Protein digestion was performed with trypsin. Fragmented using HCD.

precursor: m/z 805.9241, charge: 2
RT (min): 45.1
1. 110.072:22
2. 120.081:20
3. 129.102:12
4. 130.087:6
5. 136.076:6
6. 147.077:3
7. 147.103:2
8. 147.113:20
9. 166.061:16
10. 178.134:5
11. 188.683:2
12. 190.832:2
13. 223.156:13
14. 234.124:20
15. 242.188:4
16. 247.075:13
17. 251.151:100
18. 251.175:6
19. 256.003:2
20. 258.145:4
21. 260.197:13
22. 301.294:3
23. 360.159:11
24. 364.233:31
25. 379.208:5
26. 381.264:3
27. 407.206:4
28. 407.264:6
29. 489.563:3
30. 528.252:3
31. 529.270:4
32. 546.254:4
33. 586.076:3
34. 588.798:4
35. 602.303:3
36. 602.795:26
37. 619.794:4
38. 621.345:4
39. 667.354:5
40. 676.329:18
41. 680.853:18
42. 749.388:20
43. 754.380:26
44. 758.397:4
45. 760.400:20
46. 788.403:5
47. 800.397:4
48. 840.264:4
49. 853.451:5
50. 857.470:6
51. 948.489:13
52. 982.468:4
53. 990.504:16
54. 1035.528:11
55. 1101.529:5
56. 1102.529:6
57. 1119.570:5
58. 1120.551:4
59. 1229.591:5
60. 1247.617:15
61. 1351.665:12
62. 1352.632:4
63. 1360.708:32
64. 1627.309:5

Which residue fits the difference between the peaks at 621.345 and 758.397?
The residue matching the gap of 137.052 is histidine (H), residue mass 137.059.

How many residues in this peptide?
The peptide is 13 residues long.

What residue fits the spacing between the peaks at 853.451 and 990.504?
The separation is 137.053, consistent with histidine (H) at residue mass 137.059.

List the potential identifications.
LHLQQ[Deamidated]HVSMEFLK
Reliability: very likely, 90%
Other possibilities: LHLQ[Deamidated]QHVSMEFLK, long shot, 10%
The site of the modification is ambiguous.

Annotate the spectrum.
y1	147.113
y2	260.197
y3	407.264
y5	667.354
y6	754.380
y7	853.451
y8	990.504
y9	1119.570
y10	1247.617
y11	1360.708
y11++	680.853
y12++	749.388
b2	251.151
b3	364.233
b5	621.345
b6	758.397
b7	857.470
b10++	602.795
b11	1351.665
b11++	676.329
y1-H2O	129.102
y1-NH3	130.087
y2-H2O	242.188
y9-H2O	1101.529
y9-NH3	1102.529
y10-H2O	1229.591
b9-H2O++	529.270
a2	223.156
int. HLQ	379.208
immonium H	110.072
immonium F	120.081

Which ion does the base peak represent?
That peak, m/z 251.151, is b2: the first 2 residues (LH), charge 1+.